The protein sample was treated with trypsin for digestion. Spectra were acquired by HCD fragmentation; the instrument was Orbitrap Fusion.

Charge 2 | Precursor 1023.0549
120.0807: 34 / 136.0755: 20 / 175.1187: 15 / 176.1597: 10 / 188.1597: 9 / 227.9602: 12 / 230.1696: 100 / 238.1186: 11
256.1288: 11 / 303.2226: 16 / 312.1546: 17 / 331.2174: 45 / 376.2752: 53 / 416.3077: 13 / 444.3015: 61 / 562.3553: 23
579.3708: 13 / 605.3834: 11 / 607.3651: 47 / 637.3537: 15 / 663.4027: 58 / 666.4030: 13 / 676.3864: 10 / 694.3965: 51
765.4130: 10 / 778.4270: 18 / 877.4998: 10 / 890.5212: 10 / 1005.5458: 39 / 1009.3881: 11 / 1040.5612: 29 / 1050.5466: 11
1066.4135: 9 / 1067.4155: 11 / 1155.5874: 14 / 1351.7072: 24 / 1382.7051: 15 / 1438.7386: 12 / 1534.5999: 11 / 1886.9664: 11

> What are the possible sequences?
  [TMT6plex]-TLYSPVDYVDTWK[TMT6plex] | 0.99

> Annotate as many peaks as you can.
{"whole tag": 230.1696, "b_2+": 444.3015, "y_3+": 663.4027, "y_1+": 376.2752, "b_4+": 694.3965, "b_3+": 607.3651, "b_1+": 331.2174, "b_7+": 1005.5458, "y_6+": 1040.5612, "y_9+": 1351.7072, "y_2+": 562.3553, "imm. Y": 136.0755, "y_4+": 778.4270, "internal-PVD": 312.1546, "a_1+": 303.2226, "b_10+": 1382.7051, "y_7+": 1155.5874, "a_2+": 416.3077, "a_3+": 579.3708, "a_4+": 666.4030, "y_10+": 1438.7386, "b_4-H2O+": 676.3864, "y_5+": 877.4998, "b_6+": 890.5212}

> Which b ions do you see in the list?
b1, b2, b3, b4, b6, b7 and b10.

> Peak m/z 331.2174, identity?
The signal at m/z 331.2174 corresponds to b_1+, namely the first residue (T), charge 1+.

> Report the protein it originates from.
Aldo-keto reductase 1B (Ar1, M9PF61), residues 166 to 178.

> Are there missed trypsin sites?
None.